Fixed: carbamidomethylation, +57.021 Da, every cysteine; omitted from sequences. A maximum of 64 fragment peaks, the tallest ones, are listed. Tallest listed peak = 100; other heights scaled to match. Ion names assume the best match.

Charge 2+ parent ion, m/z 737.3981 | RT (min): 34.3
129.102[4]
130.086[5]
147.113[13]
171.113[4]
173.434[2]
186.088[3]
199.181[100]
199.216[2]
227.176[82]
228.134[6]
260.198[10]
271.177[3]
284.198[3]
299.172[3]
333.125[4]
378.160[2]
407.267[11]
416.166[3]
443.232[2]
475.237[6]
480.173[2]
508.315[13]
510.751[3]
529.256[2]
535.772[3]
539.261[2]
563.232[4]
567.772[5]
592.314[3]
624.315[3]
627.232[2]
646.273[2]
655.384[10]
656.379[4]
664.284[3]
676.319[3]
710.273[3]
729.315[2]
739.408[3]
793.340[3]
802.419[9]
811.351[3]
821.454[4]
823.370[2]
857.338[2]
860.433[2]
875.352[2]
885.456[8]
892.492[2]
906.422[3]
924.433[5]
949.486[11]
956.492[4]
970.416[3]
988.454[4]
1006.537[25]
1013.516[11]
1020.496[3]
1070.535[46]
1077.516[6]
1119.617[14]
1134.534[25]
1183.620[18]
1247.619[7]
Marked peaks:
147.113 y1
260.198 y2
407.267 y3
508.315 y4
655.384 y5
802.419 y6
1020.496 y8
510.751 y8²⁺
1077.516 y9
539.261 y9²⁺
1134.534 y10
567.772 y10²⁺
1247.619 y11
624.315 y11²⁺
227.176 b2
129.102 y1-H2O
130.086 y1-NH3
885.456 y7-CH4SO
956.492 y8-CH4SO
1013.516 y9-CH4SO
1070.535 y10-CH4SO
535.772 y10-CH4SO²⁺
1183.620 y11-CH4SO
592.314 y11-CH4SO²⁺
199.181 a2
171.113 int(IG)
186.088 int(GGA)
228.134 int(IGG)
284.198 int(LIG)
299.172 int(IGGA)
333.125 int(GGAM[Oxidation])
Assignment: ILIGGAM[Oxidation]M[Oxidation]FTFLK
Confidence: 99%
Modifications: oxidation on M7 and oxidation on M8
Precursor mass error: +3.1 ppm
Explained intensity: 76%
Bond coverage: 10 of 12
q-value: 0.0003
Protein: Phosphoglycerate kinase (pgk, Q8RFN7)
Residues: 222-234
Species: Fusobacterium nucleatum
Residues whose order the peaks leave open: A6-M7

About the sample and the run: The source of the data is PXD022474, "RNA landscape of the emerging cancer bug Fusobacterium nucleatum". Organism of origin: Fusobacterium nucleatum subsp. nucleatum ATCC 23726. The sample: strain: ATCC 23726. Peptides were generated by digestion with trypsin. The fragmentation method was HCD, and the measurements were made on Orbitrap Fusion.